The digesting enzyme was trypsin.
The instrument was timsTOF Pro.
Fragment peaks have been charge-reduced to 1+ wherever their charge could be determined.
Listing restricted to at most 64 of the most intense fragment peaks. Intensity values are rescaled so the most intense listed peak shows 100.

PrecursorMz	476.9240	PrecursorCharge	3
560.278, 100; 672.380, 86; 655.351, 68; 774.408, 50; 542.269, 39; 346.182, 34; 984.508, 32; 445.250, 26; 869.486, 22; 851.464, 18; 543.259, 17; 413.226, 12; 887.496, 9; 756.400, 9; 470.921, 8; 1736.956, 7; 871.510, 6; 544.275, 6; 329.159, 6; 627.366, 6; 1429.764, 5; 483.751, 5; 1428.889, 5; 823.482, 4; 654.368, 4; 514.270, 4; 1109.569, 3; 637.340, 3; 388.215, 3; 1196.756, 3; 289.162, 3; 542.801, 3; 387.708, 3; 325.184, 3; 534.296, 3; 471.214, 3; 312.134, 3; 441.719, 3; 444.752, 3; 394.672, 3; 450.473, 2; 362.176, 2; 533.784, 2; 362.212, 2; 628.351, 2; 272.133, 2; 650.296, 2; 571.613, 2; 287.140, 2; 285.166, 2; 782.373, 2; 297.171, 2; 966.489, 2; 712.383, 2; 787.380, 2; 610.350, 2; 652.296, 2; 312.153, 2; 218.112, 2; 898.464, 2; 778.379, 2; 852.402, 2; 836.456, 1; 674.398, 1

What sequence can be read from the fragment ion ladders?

The neutral mass is 1427.750 Da for the 3+ precursor at m/z 476.9240.

From the C-terminus, the y series, with water plus one proton (19.018) as its origin:
y2 289.162: +270.144 = possibly N + R (order not shown)
y3 346.182: +57.020 = G
y4 445.250: +99.068 = V
y5 560.278: +115.028 = D
y(n) 774.408: +214.130 = possibly L/I + T (order not shown)
y(n) 887.496: +113.088 = L/I
MH+ exceeds the last y ion by 541.26, corresponding to unidentified residues

b series from the N-terminal end, starting value H+ (1.007):
b2 285.166: +284.159 = possibly Q + R (order not shown)
b3 413.226: +128.060 = Q
b4 542.269: +129.043 = E
b5 655.351: +113.082 = L/I
b(n) 869.486: +214.135 = possibly L/I + T (order not shown)
b(n) 984.508: +115.022 = D

These singly charged ions give only part of the sequence: {284.159}QEL{214.135}DVG{270.144}. Leu and Ile weigh the same, so both are written L.

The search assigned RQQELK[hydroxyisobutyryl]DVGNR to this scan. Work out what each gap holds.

- RQ: calculated 284.160, observed 284.159
- K[hydroxyisobutyryl]: calculated 214.132, observed 214.135
- NR: calculated 270.144, observed 270.144
Whole peptide: calculated 1427.748 Da, measured 1427.750.

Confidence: good
Fragment ions: 560.278 is y5, 655.351 is b5, 774.408 is y6, 542.269 is b4, 346.182 is y3, 984.508 is b7, 445.250 is y4, 869.486 is b6, 851.464 is b6-H2O, 413.226 is b3, 887.496 is y7, 756.400 is y6-H2O, 470.921 is precursor-H2O³⁺, 329.159 is y3-NH3, 483.751 is b7-H2O²⁺, 514.270 is a4, 637.340 is b5-H2O, 289.162 is y2, 387.708 is y6²⁺, 533.784 is b8-NH3²⁺, 272.133 is y2-NH3, 285.166 is b2, 966.489 is b7-H2O